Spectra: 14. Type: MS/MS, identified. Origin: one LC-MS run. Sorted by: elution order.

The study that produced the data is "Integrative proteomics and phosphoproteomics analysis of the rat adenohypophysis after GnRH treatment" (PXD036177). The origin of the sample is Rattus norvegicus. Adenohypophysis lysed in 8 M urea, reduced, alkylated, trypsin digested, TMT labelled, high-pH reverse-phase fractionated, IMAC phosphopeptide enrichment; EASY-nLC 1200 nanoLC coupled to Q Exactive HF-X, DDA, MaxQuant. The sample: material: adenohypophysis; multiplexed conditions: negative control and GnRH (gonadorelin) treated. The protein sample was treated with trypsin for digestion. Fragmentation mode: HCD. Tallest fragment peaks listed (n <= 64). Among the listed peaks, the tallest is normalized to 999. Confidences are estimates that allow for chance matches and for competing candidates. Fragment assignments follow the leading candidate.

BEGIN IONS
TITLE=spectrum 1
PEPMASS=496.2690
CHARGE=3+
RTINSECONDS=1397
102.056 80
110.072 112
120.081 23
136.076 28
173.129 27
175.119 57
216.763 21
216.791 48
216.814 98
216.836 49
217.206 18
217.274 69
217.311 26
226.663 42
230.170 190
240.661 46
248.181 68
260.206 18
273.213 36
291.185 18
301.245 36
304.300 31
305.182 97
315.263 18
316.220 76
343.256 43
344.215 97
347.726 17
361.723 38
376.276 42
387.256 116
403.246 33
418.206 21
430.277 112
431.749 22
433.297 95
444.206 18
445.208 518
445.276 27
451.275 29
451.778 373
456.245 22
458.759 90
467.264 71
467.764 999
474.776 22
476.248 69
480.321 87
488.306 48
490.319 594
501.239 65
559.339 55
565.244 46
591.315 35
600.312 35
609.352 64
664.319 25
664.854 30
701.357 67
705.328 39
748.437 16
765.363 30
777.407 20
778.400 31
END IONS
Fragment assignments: y1 at 175.119, y3 at 418.206, y4 at 565.244, y5 at 664.319, y6 at 765.363, b1 at 343.256, b2 at 480.321, b2 2+ at 240.661, b3 at 609.352, b3 2+ at 305.182, b4 2+ at 361.723, y5-CH4SO at 600.312, y6-CH4SO at 701.357, b5-H2O 2+ at 403.246, a1 at 315.263, E immonium at 102.056, H immonium at 110.072, cleaved tag at 230.170
Proposed peptides:
1. (tmt)-LHELTVM(ox)QDR (90%)
Mass error: +2.6 ppm | Backbone bonds with an ion: 8 of 9

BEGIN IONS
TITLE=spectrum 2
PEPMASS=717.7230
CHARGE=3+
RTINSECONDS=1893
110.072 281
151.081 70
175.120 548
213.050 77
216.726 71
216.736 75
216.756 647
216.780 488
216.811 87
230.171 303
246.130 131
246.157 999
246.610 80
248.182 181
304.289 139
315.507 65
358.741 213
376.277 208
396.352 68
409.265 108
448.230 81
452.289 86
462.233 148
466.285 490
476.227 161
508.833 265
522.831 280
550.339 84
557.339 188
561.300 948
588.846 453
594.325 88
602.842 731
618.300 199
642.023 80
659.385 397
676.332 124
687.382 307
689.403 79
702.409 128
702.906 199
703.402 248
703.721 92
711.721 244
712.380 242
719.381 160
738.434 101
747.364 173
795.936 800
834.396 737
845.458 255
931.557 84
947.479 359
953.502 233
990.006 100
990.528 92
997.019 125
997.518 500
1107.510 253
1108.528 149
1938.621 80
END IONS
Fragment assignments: y1 at 175.120, y2 at 246.157, y4 at 462.233, y5 at 561.300, y6 at 676.332, y7 at 747.364, y8 at 834.396, y9 at 947.479, y10 at 1107.510, b2 2+ at 358.741, b3 2+ at 409.265, b4 at 931.557, b4 2+ at 466.285, b5 2+ at 522.831, b6 2+ at 602.842, b7 2+ at 659.385, b8 2+ at 702.906, b10 2+ at 795.936, b11 2+ at 845.458, b13 2+ at 953.502, b6-NH3 2+ at 594.325, parent-H2O 3+ at 711.721, cleaved tag at 230.171, b8 2+ M+1 at 703.402
Proposed peptides:
1. (tmt)-K(tmt)ETNLC(cam)LSADVSEAR (99%)
Mass error: +3.0 ppm | Backbone bonds with an ion: 12 of 14

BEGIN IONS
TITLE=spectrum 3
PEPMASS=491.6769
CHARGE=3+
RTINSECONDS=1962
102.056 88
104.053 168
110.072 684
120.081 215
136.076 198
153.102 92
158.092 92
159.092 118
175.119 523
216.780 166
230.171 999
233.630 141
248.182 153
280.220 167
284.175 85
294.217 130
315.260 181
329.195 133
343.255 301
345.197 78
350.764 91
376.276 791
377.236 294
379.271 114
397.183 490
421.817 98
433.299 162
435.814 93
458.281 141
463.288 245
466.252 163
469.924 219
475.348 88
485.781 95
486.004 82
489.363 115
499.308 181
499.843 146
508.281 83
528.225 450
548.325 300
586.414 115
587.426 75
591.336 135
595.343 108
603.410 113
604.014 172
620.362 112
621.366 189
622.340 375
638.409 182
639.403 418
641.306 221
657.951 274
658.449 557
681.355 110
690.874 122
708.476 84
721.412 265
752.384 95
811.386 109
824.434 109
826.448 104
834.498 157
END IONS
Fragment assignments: y1 at 376.276, y2 at 475.348, y3 at 603.410, b1 at 587.426, b1 2+ at 294.217, b2 2+ at 350.764, b3 2+ at 379.271, b4 2+ at 435.814, b5 2+ at 499.843, parent-NH3 3+ at 486.004, cleaved tag at 230.171
Proposed peptides:
1. (tmt)-K(tmt)LGIQVK(tmt) (85%)
Mass error: +2.0 ppm | Backbone bonds with an ion: 6 of 6

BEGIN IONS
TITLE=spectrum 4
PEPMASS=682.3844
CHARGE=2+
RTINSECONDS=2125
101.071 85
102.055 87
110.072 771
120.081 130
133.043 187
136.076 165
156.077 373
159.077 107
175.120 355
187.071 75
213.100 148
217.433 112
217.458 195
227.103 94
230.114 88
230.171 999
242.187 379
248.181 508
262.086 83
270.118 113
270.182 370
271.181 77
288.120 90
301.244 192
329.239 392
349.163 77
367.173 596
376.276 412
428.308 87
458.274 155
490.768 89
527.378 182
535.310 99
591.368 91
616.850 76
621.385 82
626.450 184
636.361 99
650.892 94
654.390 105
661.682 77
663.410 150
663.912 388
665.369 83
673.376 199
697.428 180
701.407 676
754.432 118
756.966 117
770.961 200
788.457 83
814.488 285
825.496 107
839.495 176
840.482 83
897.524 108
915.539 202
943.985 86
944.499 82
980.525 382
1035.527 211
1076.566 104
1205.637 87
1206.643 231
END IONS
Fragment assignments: y1 at 175.120, y9 at 1035.527, b1 at 329.239, b5 at 788.457, b8 at 1076.566, a1 at 301.244, parent-H2O 2+ at 673.376, C(cam) immonium at 133.043, cleaved tag at 230.171
Proposed peptides:
1. (tmt)-VSC(cam)VLSSNLR (90%)
Mass error: +3.7 ppm | Backbone bonds with an ion: 4 of 9

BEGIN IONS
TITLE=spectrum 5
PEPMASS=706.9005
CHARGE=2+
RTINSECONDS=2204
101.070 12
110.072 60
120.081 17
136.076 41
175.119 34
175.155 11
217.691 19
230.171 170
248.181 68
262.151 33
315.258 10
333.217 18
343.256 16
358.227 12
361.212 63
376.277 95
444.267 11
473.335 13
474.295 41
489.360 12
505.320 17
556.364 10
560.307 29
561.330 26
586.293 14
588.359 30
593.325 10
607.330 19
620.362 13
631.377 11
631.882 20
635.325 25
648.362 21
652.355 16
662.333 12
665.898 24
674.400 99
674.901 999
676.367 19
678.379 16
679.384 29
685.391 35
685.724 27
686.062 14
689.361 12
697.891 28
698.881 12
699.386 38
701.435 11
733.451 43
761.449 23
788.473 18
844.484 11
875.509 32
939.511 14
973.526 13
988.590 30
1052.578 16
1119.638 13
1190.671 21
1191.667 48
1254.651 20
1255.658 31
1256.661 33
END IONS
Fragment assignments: y1 at 376.277, y2 at 505.320, y3 at 652.355, y6 at 939.511, y7 at 1052.578, b1 at 361.212, b2 at 474.295, b3 at 561.330, b4 at 648.362, b5 at 761.449, y3-CH4SO at 588.359, y3-NH3 at 635.325, y5-CH4SO at 788.473, y6-CH4SO at 875.509, y7-CH4SO at 988.590, b6-CH4SO at 844.484, b7-CH4SO at 973.526, a1 at 333.217, a4 at 620.362, a5 at 733.451, parent-CH4SO 2+ at 674.901, parent-H2O 2+ at 697.891, cleaved tag at 230.171
Proposed peptides:
1. (tmt)-MLSSIM(ox)EK(tmt) (90%)
Mass error: +3.1 ppm | Backbone bonds with an ion: 7 of 7

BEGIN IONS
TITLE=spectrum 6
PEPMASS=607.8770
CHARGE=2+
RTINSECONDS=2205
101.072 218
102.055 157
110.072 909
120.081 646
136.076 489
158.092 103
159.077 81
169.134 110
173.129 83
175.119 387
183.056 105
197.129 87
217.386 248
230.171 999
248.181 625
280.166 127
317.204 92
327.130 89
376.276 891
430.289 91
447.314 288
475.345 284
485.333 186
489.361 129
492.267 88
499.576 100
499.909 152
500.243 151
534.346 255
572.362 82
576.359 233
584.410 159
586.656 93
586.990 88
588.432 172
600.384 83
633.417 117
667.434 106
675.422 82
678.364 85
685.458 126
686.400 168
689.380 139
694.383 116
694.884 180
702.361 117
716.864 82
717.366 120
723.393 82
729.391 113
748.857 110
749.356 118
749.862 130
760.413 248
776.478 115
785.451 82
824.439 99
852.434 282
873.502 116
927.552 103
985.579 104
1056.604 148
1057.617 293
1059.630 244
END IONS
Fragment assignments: y1 at 175.119, b1 at 317.204, b2 at 430.289, b4 at 572.362, b5 at 686.400, b7 at 927.552, y1-NH3 at 158.092, Q immonium at 101.072, cleaved tag at 230.171
Proposed peptides:
1. (tmt)-SLAANLQLR (90%)
Mass error: +4.0 ppm | Backbone bonds with an ion: 6 of 8

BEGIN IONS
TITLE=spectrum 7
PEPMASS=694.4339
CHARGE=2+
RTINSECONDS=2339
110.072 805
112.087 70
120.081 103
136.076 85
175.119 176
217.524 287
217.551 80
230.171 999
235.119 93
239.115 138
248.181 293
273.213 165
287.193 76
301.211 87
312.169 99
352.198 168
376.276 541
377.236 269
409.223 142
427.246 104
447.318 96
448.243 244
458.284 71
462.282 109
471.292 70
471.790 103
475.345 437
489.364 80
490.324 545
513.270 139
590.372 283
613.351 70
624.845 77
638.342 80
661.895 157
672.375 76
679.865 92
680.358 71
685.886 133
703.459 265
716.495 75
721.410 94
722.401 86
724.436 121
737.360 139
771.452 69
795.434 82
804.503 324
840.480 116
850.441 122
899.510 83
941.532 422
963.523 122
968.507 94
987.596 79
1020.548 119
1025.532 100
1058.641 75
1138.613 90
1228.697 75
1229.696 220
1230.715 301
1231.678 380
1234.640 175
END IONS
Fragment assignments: y1 at 376.276, y2 at 489.364, y4 at 716.495, b1 at 301.211, b4 at 672.375, b5 at 771.452, b6 at 899.510, a1 at 273.213, cleaved tag at 230.171
Proposed peptides:
1. (tmt)-ALEEVQLK(tmt) (85%)
Mass error: +3.2 ppm | Backbone bonds with an ion: 5 of 7

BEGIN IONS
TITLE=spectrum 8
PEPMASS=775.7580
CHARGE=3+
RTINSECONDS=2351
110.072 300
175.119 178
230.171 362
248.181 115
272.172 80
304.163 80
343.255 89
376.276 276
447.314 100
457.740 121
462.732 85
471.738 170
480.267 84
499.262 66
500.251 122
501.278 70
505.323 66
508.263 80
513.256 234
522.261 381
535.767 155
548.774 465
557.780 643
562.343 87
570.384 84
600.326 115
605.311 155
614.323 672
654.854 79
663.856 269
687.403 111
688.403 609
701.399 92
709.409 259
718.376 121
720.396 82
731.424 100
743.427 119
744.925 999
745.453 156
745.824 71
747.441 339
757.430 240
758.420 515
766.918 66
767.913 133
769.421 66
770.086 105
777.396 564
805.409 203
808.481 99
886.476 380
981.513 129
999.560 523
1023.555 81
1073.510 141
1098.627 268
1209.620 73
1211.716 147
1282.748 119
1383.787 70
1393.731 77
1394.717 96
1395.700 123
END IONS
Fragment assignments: y1 at 175.119, y2 at 272.172, y4 at 501.278, y6 at 701.399, y7 at 758.420, y8 at 886.476, y9 at 999.560, y10 at 1098.627, y11 at 1211.716, y12 at 1282.748, y13 at 1383.787, b4 at 718.376, b5 at 805.409, b6 2+ at 471.738, b7 2+ at 522.261, b8 2+ at 557.780, b9 2+ at 614.323, b10 2+ at 663.856, b11 2+ at 720.396, b6-H2O 2+ at 462.732, b7-H2O 2+ at 513.256, b8-H2O 2+ at 548.774, b9-H2O at 1209.620, b9-H2O 2+ at 605.311, b10-H2O 2+ at 654.854, parent-NH3 3+ at 770.086, H immonium at 110.072, cleaved tag at 230.171
Proposed peptides:
1. (tmt)-SQC(cam)ISHTALVLQGSLTQPR (99%)
Mass error: +2.1 ppm | Backbone bonds with an ion: 13 of 18

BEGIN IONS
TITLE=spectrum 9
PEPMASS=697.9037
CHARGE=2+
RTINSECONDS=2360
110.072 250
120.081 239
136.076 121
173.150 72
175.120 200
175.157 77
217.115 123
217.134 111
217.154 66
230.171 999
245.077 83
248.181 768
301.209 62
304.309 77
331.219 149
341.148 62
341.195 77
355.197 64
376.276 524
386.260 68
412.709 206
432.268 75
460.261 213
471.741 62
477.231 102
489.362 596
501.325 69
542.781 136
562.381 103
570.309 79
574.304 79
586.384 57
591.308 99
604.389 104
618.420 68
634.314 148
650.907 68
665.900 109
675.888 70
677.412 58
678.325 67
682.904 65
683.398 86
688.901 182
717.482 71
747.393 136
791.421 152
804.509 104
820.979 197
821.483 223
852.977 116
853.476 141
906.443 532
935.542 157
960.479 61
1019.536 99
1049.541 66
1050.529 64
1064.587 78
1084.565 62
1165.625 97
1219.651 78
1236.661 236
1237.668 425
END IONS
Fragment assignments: y1 at 376.276, y2 at 489.362, y3 at 604.389, y4 at 717.482, y5 at 804.509, y6 at 935.542, y7 at 1064.587, b1 at 331.219, b2 at 460.261, b3 at 591.308, b4 at 678.325, b5 at 791.421, b6 at 906.443, b7 at 1019.536, y3-H2O at 586.384, a2 at 432.268, parent-H2O 2+ at 688.901, cleaved tag at 230.171
Proposed peptides:
1. (tmt)-TEMSIDLK(tmt) (99%)
Mass error: +2.6 ppm | Backbone bonds with an ion: 7 of 7

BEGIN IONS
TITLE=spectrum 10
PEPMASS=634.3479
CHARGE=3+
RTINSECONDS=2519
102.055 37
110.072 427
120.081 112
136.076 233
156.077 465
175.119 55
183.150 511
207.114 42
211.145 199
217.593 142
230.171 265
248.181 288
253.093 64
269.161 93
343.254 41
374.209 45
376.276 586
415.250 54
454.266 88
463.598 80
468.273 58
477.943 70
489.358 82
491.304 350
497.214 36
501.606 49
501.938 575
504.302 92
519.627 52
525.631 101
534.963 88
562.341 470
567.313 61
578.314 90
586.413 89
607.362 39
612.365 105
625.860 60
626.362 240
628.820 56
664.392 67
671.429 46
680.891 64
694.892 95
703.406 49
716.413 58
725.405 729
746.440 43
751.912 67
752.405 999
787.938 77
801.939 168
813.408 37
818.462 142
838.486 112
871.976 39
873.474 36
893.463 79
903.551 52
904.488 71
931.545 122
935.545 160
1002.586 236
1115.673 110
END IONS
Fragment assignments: y1 at 376.276, y2 at 489.358, y3 at 586.413, y4 at 746.440, b6 at 904.488, H immonium at 110.072, cleaved tag at 230.171
Proposed peptides:
1. (tmt)-MAILMDHNC(cam)PIK(tmt) (90%)
Mass error: +4.2 ppm | Backbone bonds with an ion: 5 of 11

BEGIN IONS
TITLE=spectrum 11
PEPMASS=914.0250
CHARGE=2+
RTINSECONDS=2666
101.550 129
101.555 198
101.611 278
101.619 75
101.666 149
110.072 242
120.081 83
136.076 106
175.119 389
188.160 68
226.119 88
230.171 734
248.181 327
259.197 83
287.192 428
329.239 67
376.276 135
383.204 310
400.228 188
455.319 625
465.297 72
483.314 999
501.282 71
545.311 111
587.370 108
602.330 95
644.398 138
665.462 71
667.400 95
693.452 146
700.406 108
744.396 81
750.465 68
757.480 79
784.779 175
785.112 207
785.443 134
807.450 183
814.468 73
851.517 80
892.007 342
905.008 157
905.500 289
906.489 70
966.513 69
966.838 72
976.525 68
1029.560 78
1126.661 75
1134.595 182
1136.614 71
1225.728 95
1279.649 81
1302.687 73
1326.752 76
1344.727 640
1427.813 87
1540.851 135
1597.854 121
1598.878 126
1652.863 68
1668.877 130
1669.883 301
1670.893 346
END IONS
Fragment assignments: y1 at 175.119, y3 at 400.228, y4 at 501.282, y5 at 602.330, y8 at 976.525, y10 at 1134.595, y12 at 1344.727, y14 at 1540.851, b1 at 287.192, b3 at 483.314, b5 at 693.452, b6 at 750.465, b7 at 851.517, b9 at 1126.661, b10 at 1225.728, b11 at 1326.752, b12 at 1427.813, y3-NH3 at 383.204, b3-H2O at 465.297, a1 at 259.197, a3 at 455.319, parent-H2O 2+ at 905.008, parent-NH3 2+ at 905.500, internal PQ at 226.119, F immonium at 120.081, cleaved tag at 230.171
Proposed peptides:
1. (tmt)-GPVPLGTFQVTTPQR (99%)
Mass error: +5.5 ppm | Backbone bonds with an ion: 10 of 14

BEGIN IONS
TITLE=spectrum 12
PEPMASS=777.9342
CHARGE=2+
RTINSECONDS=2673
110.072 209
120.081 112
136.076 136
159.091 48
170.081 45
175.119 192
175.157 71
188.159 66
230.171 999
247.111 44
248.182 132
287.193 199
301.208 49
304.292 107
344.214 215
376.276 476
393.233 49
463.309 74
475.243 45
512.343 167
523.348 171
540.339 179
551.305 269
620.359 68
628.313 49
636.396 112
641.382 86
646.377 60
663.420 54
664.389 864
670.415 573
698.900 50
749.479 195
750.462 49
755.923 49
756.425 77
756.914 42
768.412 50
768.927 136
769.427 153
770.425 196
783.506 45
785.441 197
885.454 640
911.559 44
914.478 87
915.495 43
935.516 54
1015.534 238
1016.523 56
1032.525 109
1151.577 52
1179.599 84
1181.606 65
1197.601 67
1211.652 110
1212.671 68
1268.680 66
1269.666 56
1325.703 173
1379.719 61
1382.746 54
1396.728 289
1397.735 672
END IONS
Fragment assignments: y1 at 376.276, y2 at 523.348, y3 at 670.415, y4 at 785.441, y5 at 914.478, y6 at 1015.534, y8 at 1211.652, y9 at 1268.680, b1 at 287.193, b2 at 344.214, b4 at 540.339, b5 at 641.382, b6 at 770.425, b7 at 885.454, b8 at 1032.525, b9 at 1179.599, y4-NH3 at 768.412, a4 at 512.343, parent-H2O 2+ at 768.927, parent-NH3 2+ at 769.427, F immonium at 120.081, cleaved tag at 230.171
Proposed peptides:
1. (tmt)-GGPVTEDFFK(tmt) (99%)
Mass error: +2.8 ppm | Backbone bonds with an ion: 8 of 9

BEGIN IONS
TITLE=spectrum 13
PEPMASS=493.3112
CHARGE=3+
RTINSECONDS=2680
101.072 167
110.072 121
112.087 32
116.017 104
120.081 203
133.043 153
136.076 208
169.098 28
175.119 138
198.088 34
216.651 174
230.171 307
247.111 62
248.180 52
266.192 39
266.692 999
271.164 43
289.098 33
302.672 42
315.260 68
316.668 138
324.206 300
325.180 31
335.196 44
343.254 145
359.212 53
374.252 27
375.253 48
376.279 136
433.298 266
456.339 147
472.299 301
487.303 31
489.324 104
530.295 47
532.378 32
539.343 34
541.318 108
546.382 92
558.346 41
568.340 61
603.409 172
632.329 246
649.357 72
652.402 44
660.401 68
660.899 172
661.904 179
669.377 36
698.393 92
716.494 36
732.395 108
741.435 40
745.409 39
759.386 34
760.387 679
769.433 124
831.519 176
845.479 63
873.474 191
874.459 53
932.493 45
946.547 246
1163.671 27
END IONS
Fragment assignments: y1 at 175.119, y2 at 532.378, y2 2+ at 266.692, y3 2+ at 324.206, y7 2+ at 568.340, b1 at 343.254, b2 at 456.339, b3 at 603.409, b4 at 716.494, b5 at 831.519, b6 at 946.547, b7 2+ at 652.402, y4-NH3 at 745.409, a1 at 315.260, parent-H2O 3+ at 487.303, R-NH3 immonium at 112.087, F immonium at 120.081, cleaved tag at 230.171
Proposed peptides:
1. (tmt)-ILFLDDK(tmt)R (99%)
Mass error: +3.2 ppm | Backbone bonds with an ion: 7 of 7

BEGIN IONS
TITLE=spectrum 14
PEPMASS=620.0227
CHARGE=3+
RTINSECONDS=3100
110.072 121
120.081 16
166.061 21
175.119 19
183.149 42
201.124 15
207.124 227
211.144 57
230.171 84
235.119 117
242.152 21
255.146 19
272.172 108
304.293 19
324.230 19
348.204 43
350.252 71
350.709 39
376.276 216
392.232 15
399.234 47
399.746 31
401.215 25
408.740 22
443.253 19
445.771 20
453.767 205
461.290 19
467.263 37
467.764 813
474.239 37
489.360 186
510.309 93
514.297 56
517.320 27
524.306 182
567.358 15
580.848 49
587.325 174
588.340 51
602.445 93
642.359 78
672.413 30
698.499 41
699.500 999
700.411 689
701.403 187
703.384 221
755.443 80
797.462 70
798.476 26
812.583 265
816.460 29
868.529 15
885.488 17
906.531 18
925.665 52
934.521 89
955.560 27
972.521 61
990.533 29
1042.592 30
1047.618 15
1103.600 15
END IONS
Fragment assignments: y1 at 175.119, y2 at 272.172, y3 at 401.215, y4 at 514.297, y5 at 642.359, y6 at 755.443, y7 at 868.529, y8 at 955.560, y9 at 1042.592, b3 at 517.320, b5 at 703.384, b8 at 990.533, y2-NH3 at 255.146, b7-H2O at 885.488, b8-H2O at 972.521, cleaved tag at 230.171
Proposed peptides:
1. (tmt)-SSLADISSLLQIEPR (90%)
Mass error: +2.8 ppm | Backbone bonds with an ion: 11 of 14
Probable second peptide in the scan: (tmt)-DELLPHILPLLK(tmt) (3+, m/z 620.40): y1 at 376.276, b2 at 474.239, y2 at 489.360, b3 at 587.325, y3 at 602.445, y4 at 699.500, b4 at 700.411, b5 at 797.462, y5 at 812.583, y6 at 925.665, b6 at 934.521